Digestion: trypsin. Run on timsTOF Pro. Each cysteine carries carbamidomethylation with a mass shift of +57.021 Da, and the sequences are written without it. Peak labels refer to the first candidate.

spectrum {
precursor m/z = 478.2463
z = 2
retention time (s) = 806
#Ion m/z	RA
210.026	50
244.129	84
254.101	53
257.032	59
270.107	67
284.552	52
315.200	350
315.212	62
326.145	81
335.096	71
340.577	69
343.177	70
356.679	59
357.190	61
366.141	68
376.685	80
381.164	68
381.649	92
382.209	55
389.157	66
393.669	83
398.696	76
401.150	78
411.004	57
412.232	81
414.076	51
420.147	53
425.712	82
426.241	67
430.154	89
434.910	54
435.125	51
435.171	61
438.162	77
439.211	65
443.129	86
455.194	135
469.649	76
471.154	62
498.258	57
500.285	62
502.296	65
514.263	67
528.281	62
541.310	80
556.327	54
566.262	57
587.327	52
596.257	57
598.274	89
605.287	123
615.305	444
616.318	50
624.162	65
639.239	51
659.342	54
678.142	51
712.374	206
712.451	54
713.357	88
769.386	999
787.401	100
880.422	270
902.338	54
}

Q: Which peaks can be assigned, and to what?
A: 315.200 y3 +PAK, 500.285 y5 +GQ, 615.305 y6 +D, 712.374 y7 +P, 356.679 y7²⁺, 769.386 y8 +G, 244.129 b3 +SVG, 426.241 y4-NH3, 598.274 y6-NH3, 376.685 y8-NH3²⁺, 270.107 internal-GPD

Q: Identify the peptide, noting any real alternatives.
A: SVGPDGQPAK
Match confidence: very strong, 99%

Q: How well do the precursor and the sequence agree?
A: From the calculated m/z, 478.2458, an error of +1.0 ppm follows.